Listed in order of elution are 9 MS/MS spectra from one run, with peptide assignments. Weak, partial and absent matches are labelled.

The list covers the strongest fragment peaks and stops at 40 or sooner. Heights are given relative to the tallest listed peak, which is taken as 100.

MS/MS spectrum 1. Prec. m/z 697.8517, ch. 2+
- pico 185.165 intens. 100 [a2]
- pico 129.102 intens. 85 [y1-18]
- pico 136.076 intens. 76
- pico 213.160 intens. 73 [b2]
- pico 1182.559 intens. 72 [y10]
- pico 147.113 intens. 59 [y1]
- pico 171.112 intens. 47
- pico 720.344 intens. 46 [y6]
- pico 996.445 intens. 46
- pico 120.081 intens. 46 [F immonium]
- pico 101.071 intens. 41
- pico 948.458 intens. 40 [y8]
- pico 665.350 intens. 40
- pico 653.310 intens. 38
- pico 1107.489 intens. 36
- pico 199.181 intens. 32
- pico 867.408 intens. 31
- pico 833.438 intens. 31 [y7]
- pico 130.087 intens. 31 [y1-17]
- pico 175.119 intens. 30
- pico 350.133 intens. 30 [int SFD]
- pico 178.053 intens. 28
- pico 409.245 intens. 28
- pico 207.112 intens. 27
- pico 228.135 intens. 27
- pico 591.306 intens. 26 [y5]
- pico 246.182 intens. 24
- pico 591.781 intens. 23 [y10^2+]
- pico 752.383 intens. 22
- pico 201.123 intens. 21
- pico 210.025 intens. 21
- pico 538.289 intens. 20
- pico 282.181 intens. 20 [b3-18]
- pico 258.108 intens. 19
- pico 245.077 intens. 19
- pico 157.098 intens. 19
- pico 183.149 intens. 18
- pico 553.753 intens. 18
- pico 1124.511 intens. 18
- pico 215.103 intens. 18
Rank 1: VLSFDIEC(+57.02)AGRK
Confidence in the match: 90%

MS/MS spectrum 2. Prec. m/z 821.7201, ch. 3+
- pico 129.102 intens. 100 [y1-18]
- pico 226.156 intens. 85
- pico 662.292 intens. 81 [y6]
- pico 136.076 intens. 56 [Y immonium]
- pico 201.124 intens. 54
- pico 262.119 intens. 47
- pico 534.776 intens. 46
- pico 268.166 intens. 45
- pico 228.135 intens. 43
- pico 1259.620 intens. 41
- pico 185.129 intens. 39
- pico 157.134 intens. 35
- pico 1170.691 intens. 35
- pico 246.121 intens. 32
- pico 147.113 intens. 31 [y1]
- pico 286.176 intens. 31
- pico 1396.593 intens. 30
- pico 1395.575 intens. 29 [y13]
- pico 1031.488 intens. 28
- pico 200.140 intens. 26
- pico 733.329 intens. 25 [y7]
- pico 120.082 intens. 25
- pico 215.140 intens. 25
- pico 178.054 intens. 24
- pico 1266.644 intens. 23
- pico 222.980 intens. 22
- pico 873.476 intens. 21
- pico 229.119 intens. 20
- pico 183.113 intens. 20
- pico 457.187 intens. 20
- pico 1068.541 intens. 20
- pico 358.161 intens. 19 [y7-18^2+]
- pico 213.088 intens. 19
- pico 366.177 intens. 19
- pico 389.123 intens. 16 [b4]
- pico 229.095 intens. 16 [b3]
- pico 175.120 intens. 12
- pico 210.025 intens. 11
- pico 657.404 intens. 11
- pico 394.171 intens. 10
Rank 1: GGNC(+57.02)LLNIPKPDEAYSAPSC(+57.02)GNK as its M+1 isotope
Confidence in the match: 90%

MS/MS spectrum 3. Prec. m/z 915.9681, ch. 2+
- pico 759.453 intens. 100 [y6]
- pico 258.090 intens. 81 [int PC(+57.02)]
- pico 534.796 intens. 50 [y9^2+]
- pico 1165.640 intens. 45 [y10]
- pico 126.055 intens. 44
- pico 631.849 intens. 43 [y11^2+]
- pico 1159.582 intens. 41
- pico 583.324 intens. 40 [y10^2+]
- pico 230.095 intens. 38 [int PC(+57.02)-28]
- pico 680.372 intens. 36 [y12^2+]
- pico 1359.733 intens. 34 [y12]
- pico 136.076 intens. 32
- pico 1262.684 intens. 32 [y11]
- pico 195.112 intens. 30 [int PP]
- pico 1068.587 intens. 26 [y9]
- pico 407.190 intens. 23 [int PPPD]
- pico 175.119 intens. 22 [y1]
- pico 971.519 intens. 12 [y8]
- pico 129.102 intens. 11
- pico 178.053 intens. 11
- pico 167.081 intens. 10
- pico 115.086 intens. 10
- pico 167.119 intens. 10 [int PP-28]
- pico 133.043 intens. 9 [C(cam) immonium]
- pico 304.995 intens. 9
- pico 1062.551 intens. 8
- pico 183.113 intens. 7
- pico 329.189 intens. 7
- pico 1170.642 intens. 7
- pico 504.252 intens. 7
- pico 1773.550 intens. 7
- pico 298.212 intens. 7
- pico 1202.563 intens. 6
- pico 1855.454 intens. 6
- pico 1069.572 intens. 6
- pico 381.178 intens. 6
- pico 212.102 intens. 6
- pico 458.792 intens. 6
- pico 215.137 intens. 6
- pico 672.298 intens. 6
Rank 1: (+42.01)-TAPC(+57.02)PPPPPDPQFVLR
Confidence in the match: 90%

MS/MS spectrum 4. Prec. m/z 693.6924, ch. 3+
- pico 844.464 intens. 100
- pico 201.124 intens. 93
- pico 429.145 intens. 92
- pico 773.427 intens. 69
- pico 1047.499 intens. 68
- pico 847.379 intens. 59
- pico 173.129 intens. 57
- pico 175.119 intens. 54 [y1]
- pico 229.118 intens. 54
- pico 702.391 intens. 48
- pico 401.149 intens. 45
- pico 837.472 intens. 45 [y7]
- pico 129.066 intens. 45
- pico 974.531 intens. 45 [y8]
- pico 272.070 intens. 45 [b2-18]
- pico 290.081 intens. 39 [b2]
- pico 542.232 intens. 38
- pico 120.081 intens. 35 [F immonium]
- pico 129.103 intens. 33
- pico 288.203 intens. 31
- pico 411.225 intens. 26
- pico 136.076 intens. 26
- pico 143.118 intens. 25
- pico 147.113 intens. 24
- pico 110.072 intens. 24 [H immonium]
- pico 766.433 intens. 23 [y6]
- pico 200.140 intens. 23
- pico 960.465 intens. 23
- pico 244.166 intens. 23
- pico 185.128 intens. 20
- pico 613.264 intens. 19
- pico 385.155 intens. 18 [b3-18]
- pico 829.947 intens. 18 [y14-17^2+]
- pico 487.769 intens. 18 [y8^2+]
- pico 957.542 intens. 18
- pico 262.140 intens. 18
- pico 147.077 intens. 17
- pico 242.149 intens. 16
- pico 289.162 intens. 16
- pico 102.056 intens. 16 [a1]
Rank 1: EC(+57.02)LQALEFLHANQVIHR as its M+1 isotope
Confidence in the match: 90%

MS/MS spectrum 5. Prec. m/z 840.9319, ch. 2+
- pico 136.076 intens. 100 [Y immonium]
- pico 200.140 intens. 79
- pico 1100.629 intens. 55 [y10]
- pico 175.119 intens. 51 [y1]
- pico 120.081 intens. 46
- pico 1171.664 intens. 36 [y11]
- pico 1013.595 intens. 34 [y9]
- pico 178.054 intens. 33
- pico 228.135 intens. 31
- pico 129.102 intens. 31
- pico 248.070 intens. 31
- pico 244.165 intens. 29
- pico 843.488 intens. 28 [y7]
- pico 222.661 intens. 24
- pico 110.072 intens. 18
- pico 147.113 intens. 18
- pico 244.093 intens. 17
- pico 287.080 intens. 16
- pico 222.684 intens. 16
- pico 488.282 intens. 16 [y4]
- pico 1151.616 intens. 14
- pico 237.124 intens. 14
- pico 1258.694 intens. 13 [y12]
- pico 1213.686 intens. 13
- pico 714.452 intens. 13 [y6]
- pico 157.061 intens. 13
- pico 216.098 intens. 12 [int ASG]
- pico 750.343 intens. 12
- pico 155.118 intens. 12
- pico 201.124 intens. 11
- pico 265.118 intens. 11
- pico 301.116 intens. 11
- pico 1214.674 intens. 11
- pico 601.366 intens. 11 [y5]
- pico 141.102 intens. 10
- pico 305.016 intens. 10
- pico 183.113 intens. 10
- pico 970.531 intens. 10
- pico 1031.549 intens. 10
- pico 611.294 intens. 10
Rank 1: YGNSSASGIEILAIER as its M+1 isotope
Confidence in the match: 80%
Close rivals: YGN(+0.98)SSASGIEILAIER (confidence 10%)
Deamidation and a 13C precursor both add about 1 Da.

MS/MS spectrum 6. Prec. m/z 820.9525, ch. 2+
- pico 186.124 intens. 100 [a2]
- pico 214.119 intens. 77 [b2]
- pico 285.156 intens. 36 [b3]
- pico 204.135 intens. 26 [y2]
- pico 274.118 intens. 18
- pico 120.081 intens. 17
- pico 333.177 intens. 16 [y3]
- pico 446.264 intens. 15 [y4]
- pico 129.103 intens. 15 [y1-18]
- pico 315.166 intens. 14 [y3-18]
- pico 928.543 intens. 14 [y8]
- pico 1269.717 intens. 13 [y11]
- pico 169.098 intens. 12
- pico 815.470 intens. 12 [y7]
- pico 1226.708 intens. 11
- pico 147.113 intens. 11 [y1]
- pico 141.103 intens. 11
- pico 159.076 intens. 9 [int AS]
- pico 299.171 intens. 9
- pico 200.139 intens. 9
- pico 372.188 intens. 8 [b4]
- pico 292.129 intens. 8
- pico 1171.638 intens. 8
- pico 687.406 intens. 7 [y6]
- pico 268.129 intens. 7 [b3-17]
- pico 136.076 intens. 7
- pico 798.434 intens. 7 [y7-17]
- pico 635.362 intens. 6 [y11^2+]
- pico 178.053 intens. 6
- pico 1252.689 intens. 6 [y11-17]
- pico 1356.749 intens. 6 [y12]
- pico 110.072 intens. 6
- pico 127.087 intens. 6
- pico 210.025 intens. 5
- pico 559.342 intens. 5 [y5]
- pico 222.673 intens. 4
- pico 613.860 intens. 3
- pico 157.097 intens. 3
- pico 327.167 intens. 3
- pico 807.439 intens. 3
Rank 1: NVASPSR(+0.98)IQQIIEGK
Confidence in the match: 95%

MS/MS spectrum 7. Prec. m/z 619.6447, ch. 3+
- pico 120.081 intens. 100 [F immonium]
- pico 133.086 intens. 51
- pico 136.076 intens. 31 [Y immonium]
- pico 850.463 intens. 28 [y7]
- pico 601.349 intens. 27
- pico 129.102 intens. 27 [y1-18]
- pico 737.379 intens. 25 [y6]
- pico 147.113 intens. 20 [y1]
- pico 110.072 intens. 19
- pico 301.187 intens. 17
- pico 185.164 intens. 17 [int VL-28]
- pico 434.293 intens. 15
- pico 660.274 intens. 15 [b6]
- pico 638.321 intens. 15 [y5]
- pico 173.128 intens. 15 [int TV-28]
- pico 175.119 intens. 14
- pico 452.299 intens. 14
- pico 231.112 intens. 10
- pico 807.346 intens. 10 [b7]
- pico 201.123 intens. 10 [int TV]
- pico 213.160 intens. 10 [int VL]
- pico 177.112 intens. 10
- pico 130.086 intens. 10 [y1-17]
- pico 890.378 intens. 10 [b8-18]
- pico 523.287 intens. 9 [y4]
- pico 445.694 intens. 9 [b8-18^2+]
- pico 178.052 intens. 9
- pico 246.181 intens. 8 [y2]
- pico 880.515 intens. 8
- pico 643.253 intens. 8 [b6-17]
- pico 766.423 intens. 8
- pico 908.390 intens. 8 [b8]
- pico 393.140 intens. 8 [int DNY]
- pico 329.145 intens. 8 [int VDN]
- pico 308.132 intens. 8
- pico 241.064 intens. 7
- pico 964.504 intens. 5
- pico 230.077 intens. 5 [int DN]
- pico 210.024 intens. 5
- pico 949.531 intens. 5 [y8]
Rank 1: C(+57.02)KENGAFTVLVDNYVK
Confidence in the match: 99%

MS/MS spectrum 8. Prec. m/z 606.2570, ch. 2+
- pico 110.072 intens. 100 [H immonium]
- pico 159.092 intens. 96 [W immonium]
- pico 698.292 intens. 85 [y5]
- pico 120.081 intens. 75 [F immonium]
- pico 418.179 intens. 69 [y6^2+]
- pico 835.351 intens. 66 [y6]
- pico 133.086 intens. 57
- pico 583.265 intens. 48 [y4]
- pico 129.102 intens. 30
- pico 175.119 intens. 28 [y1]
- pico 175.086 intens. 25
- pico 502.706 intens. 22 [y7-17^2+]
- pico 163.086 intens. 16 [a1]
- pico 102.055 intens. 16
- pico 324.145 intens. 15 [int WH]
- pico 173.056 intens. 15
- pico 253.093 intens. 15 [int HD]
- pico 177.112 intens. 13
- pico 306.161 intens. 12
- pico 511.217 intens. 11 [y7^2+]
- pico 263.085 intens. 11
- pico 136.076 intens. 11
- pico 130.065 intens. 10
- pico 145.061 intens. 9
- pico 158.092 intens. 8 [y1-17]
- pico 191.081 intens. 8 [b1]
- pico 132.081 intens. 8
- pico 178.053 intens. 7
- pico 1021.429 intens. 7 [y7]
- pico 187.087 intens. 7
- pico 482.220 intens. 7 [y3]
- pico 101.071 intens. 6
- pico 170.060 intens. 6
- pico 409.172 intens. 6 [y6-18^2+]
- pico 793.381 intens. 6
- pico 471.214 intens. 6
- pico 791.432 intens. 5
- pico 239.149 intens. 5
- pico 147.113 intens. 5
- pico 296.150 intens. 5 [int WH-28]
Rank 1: (+43.01)-FWHDTC(+57.02)FR
Confidence in the match: 99%

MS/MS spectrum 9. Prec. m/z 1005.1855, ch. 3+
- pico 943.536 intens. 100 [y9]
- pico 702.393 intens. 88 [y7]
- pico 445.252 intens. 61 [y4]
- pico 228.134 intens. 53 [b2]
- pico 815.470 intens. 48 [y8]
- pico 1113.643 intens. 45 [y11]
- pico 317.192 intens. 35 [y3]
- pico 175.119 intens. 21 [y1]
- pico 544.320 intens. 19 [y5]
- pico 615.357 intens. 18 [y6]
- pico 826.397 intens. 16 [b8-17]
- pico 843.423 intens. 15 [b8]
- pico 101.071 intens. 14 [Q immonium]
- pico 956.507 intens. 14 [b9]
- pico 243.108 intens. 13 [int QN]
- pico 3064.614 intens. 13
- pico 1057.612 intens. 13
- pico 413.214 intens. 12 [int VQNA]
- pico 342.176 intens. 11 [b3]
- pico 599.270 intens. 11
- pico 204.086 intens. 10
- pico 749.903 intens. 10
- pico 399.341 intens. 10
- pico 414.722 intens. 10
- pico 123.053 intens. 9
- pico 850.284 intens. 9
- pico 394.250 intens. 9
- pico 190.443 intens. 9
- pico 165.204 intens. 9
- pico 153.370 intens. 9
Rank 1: VQNTSLEAIVQNASSDNQGIQLSAVQAAR as its M+1 isotope
Confidence in the match: 90%

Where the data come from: This one is from Homo sapiens. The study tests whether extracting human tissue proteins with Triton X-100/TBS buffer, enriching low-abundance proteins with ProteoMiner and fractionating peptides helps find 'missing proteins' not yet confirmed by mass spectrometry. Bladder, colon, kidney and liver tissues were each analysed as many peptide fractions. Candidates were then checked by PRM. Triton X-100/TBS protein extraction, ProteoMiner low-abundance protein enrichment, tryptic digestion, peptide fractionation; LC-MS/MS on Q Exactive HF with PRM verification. Experimental condition: material: colon tissue; method: LC-MS/MS, Q Exactive HF. Protease for the digest: trypsin. Fragmentation was carried out by HCD.